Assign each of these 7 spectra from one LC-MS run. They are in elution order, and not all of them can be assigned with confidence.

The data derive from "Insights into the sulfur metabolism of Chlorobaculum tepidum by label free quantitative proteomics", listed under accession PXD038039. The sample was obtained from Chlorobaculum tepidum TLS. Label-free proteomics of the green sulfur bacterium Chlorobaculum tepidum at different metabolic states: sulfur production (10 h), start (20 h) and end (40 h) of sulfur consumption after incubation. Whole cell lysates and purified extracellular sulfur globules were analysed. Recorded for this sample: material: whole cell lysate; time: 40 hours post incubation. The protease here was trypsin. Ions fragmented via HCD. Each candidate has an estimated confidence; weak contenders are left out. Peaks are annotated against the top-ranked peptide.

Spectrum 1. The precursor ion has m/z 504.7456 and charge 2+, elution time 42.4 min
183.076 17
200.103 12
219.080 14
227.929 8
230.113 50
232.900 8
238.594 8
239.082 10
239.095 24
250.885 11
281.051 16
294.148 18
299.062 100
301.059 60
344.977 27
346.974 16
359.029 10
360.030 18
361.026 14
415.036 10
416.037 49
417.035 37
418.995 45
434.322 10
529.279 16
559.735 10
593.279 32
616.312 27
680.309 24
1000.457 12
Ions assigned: 294.148 -> y2 +M(+15.99)K, 593.279 -> y5 +PAM, 680.309 -> y6 +S, 230.113 -> b3 +TGA, 529.279 -> y5-CH4SO, 616.312 -> y6-CH4SO
Interpretation: TGAVSPAMM(+15.99)K (0.75); alternatively TGAVSPAM(+15.99)MK (0.15)
The site of the modification is ambiguous.
Protein's organism: Chlorobaculum tepidum

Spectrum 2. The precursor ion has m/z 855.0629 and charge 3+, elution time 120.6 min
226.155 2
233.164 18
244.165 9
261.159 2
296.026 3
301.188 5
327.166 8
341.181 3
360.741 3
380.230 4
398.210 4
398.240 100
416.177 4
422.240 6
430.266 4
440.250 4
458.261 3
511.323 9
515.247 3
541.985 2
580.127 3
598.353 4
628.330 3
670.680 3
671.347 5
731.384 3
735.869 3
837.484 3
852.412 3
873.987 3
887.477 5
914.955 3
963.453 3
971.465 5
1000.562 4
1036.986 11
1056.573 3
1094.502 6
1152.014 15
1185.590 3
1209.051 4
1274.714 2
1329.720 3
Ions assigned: 1185.590 -> y9, 671.347 -> y10²⁺ +R, 735.869 -> y11²⁺ +E, 971.465 -> y15²⁺, 1036.986 -> y16²⁺ +M, 1094.502 -> y17²⁺ +D, 1152.014 -> y18²⁺ +D, 261.159 -> b2 +FI, 233.164 -> a2
Interpretation: FIDDMNVEEERYSQLQYVER (0.90)
Mods: none; Molecular formula: C111H167N29O39S; Calculated monoisotopic mass: 2562.1697 Da; Protein's organism: Chlorobaculum tepidum

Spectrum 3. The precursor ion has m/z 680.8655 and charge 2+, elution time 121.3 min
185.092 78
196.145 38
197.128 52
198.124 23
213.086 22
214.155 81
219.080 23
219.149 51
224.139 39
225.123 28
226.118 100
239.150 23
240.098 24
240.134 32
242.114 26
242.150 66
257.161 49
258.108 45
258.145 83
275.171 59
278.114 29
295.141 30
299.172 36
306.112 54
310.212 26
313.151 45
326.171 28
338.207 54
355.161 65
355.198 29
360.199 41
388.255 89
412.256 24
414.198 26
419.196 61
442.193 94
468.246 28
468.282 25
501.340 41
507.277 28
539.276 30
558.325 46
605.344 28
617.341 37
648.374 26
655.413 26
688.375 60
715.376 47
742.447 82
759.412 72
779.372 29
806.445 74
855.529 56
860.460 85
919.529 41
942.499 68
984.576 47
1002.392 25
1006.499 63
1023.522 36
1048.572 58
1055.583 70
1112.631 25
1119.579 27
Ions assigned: 360.199 -> y4, 688.375 -> y7 +SQI, 759.412 -> y8 +A, 860.460 -> y9 +T, 1023.522 -> y10 +Y, 225.123 -> b2 +(-17.03)-QI, 338.207 -> b3 +I, 1006.499 -> y10-NH3, 1119.579 -> y11-NH3, 197.128 -> a2, 310.212 -> a3
Interpretation: (-17.03)-QIIYTASQIGGAR (0.99)
Mods: cyclisation to pyroglutamate on the N-terminus; Molecular formula: C60H97N17O19; Calculated monoisotopic mass: 1359.7147 Da; Protein's organism: Chlorobaculum tepidum
Probable co-eluting peptide: IGDKTYSPQEISAM(+15.99)ILQK, 3+, precursor 680.02. Ions: 275.171 -> y2, 388.255 -> y3, 501.340 -> y4, 648.374 -> y5, 806.445 -> y7, 919.529 -> y8, 1048.572 -> y9

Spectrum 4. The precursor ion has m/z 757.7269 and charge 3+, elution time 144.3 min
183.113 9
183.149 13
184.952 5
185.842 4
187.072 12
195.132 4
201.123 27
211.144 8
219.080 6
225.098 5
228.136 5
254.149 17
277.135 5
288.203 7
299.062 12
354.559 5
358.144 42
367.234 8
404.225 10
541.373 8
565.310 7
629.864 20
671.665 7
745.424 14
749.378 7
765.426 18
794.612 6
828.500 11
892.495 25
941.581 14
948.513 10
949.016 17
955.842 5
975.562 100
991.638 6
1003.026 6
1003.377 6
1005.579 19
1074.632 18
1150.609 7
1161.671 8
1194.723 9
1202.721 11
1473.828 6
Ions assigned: 565.310 -> y4, 765.426 -> y6 +SL, 975.562 -> y8 +PL, 1074.632 -> y9 +V, 1202.721 -> y10 +K, 948.513 -> y17²⁺, 358.144 -> b3-H2O, 201.123 -> a2, 183.149 -> int PL-CO, 211.144 -> int PL, 219.080 -> int M(+15.99)A, 949.016 -> y17²⁺ isotope
Interpretation: EVM(+15.99)ATSYDGVKVPLSLIYNR (0.90)
Mods: oxidation on M3; Molecular formula: C101H163N25O32S; Calculated monoisotopic mass: 2270.1617 Da; Protein's organism: Chlorobaculum tepidum
Probable co-eluting peptide: GEAPGVLFGM(+15.99)PIAIK, 2+, precursor 758.41. Ions: 187.072 -> b2, 541.373 -> y5, 745.424 -> y7, 892.495 -> y8, 1005.579 -> y9, 1161.671 -> y11

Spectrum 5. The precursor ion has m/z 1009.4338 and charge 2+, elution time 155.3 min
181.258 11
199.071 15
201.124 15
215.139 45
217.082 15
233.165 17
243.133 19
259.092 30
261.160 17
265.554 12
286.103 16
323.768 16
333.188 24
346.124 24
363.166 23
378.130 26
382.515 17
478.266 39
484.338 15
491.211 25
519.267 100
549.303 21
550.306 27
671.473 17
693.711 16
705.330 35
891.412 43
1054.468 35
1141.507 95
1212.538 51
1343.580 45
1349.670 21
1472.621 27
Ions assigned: 333.188 -> y3 +ASR, 519.267 -> y4 +W, 705.330 -> y6 +AD, 891.412 -> y7 +W, 1054.468 -> y8 +Y, 1141.507 -> y9 +S, 1212.538 -> y10 +A, 1343.580 -> y11 +M, 1472.621 -> y12 +E, 243.133 -> b2 +EL, 215.139 -> a2, 199.071 -> int SE-H2O, 201.124 -> int LS, 217.082 -> int SE, 259.092 -> int EE, 346.124 -> int SEE
Interpretation: ELSSEEMASYWADWASR (0.99)
Mods: none; Molecular formula: C88H124N22O31S; Calculated monoisotopic mass: 2016.8524 Da; Protein's organism: Chlorobaculum tepidum

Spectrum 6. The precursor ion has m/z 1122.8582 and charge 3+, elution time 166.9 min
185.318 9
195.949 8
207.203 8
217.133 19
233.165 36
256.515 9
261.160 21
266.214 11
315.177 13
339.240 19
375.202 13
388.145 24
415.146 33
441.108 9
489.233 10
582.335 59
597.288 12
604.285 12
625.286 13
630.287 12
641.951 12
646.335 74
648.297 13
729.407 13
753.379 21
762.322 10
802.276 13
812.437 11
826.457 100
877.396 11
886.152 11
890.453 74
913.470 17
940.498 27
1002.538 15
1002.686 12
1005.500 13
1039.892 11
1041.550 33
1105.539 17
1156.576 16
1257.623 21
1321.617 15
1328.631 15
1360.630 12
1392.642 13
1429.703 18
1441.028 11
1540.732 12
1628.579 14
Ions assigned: 646.335 -> y6, 890.453 -> y8 +PF, 1105.539 -> y10 +TN, 1321.617 -> y12 +TD, 1392.642 -> y13 +A, 261.160 -> b2 +FL, 375.202 -> b3 +N, 648.297 -> b6 +GTD, 315.177 -> y3-CH4SO, 582.335 -> y6-CH4SO, 729.407 -> y7-CH4SO, 826.457 -> y8-CH4SO, 940.498 -> y9-CH4SO, 1041.550 -> y10-CH4SO, 1156.576 -> y11-CH4SO, 1257.623 -> y12-CH4SO, 1429.703 -> y14-CH4SO, 630.287 -> b6-H2O, 1540.732 -> b15-H2O, 233.165 -> a2, 339.240 -> int PLK, 388.145 -> int NGTD, 415.146 -> int DPSD
Interpretation: FLNGTDPSDDPLKSAWETATDTNPFPAVM(+15.99)GR (0.90)
Mods: oxidation on M29; Molecular formula: C147H220N38O51S; Calculated monoisotopic mass: 3365.5510 Da

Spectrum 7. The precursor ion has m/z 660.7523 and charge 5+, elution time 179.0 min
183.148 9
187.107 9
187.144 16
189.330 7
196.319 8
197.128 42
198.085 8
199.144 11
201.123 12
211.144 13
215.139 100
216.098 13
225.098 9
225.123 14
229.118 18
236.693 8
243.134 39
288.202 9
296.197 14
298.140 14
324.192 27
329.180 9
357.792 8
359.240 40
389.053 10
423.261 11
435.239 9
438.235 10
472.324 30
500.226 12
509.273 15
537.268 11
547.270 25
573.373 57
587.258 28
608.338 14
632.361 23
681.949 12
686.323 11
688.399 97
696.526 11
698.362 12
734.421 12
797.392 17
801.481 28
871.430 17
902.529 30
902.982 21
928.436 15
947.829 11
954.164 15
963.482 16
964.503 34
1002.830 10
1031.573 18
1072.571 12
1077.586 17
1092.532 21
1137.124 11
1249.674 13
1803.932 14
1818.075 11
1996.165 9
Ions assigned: 288.202 -> y2 +IR, 359.240 -> y3 +A, 472.324 -> y4 +I, 573.373 -> y5 +T, 688.399 -> y6 +D, 801.481 -> y7 +L, 902.529 -> y8 +T, 1031.573 -> y9 +E, 1249.674 -> y11 +FA, 1803.932 -> y16, 1137.124 -> y20²⁺, 243.134 -> b2 +EL, 225.123 -> b2-H2O, 324.192 -> b3-H2O, 423.261 -> b4-H2O, 215.139 -> a2, 183.148 -> int PL-CO, 187.107 -> int VS, 199.144 -> int VV, 201.123 -> int LD-CO, 211.144 -> int PL, 216.098 -> int SGA, 225.098 -> int HS, 229.118 -> int LD, 298.140 -> int PAE, 329.180 -> int AEK
Interpretation: ELVVSGAFHSPLMKPAEKEFAETLDTIAIR (0.90)
Mods: none; Molecular formula: C149H239N37O45S; Calculated monoisotopic mass: 3298.7271 Da; Protein's organism: Chlorobaculum tepidum